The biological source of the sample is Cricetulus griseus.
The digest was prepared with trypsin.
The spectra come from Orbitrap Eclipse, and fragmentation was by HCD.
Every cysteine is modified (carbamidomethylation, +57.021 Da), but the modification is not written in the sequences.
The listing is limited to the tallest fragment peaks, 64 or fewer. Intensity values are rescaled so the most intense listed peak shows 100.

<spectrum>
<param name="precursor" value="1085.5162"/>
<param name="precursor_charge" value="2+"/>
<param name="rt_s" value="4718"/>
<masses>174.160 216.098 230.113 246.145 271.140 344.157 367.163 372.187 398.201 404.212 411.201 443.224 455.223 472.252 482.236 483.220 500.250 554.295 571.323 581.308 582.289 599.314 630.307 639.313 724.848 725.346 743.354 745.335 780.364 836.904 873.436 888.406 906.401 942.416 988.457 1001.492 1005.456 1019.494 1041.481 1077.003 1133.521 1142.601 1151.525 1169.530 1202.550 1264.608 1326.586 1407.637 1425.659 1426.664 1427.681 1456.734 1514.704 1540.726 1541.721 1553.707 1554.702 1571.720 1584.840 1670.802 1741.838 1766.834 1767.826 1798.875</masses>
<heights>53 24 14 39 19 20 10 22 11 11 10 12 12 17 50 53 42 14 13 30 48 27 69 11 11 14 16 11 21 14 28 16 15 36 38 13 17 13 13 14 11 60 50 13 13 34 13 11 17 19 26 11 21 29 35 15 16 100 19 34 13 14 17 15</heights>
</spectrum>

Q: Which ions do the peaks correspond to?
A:
y2+ +VQ: 246.15
y4+ +GT: 404.21
y6+ +PE: 630.31
y7+ +D: 745.34
y8+ +K: 873.44
y9+ +D: 988.46
y10+ +Y: 1151.53
y11+ +I: 1264.61
y12+ +Y: 1427.68
y13+ +S: 1514.70
y14+ +G: 1571.72
y15+ +V: 1670.80
y16+ +A: 1741.84
y17+ +G: 1798.88
b3+ +GVN: 271.14
b4+ +T: 372.19
b6+ +GA: 500.25
b7+ +V: 599.31
b9+ +GS: 743.35
b15+: 1540.73
b17+ +PE: 1766.83
y10-H2O+: 1133.52
y14-H2O+: 1553.71
y14-NH3+: 1554.70
b5-H2O+: 411.20
b6-H2O+: 482.24
b6-NH3+: 483.22
b7-H2O+: 581.31
b7-NH3+: 582.29
b8-NH3+: 639.31
b9-H2O+: 725.35
b10-H2O+: 888.41
b11-H2O+: 1001.49
a6+: 472.25
a7+: 571.32
precursor-NH3++: 1077.00
internal NT: 216.10
internal TGA: 230.11
internal NTGA: 344.16
b15+ iso1: 1541.72
b17+ iso1: 1767.83

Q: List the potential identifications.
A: GVNTGAVGSYIYDKDPEGTVQ
Probability: 99%

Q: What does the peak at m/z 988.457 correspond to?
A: What appears at m/z 988.457 is y9+, namely the last 9 residues (DKDPEGTVQ), charge 1+.

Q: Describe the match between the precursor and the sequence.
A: Expected m/z 1085.5186; deviation -2.2 ppm.